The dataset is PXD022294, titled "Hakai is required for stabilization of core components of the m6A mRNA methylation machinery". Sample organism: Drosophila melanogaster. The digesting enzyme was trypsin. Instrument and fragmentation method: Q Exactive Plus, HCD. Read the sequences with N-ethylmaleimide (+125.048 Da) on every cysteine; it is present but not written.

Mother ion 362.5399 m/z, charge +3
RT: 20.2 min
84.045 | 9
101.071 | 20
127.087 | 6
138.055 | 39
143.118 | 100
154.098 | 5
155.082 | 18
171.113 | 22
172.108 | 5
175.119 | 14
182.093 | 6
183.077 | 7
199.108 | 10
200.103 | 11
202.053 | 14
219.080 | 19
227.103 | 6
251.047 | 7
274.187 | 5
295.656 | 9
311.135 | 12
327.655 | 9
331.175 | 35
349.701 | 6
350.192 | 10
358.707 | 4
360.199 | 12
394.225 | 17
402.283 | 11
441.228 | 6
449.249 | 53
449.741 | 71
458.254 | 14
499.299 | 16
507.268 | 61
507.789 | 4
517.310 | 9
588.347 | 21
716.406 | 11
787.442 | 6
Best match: AVQAQADKVR
Chance of being right: 0.99
PTMs: none
Molecular formula: C45H80N16O15
Calculated mass: 1084.5989 Da
Matched intensity: 61%
Bonds covered: 9 of 9
Taxon: Drosophila melanogaster
Residues whose order the peaks leave open: none
Fragment assignments:
84.045,imm(Q-NH3)
101.071,imm(Q)
143.118,a2
171.113,b2
172.108,internal-QA-CO
175.119,y1
200.103,internal-QA
274.187,y2
349.701,y6-H2O^2
350.192,y6-NH3^2
358.707,y6^2
394.225,y7^2
402.283,y3
449.249,y8-H2O^2
449.741,y8-NH3^2
458.254,y8^2
499.299,y4-H2O
507.789,y9^2
517.310,y4
588.347,y5
716.406,y6
787.442,y7